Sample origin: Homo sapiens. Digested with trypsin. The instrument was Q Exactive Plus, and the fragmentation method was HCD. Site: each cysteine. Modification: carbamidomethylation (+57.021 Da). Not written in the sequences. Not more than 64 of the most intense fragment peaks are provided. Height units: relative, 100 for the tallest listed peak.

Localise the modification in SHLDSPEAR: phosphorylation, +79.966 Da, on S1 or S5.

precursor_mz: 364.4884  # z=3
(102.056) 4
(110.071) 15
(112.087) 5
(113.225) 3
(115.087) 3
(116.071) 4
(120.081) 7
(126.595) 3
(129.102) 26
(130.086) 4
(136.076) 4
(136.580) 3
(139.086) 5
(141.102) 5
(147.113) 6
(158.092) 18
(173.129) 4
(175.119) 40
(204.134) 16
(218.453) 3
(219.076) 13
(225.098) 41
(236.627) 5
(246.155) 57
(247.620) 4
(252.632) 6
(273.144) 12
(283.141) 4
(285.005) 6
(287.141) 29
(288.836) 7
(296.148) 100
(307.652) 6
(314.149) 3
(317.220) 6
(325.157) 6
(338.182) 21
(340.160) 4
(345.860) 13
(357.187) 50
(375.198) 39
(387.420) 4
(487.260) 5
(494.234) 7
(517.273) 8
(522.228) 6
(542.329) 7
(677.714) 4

Checked against b2 at 225.098 and b3 at 338.182: S5 fits, no fit for S1. The modification sits at S5, so the peptide is SHLDS(ph)PEAR.

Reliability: confident, 99%
Assignments: Imm-E at 102.056; Imm-H at 110.071; Imm-R-NH3 at 112.087; y1-NH3 at 158.092; y1 at 175.119; b2 at 225.098; y4++ at 236.627; y2 at 246.155; b3 at 338.182; y3-H2O at 357.187; y3 at 375.198; b5-H3PO4 at 522.228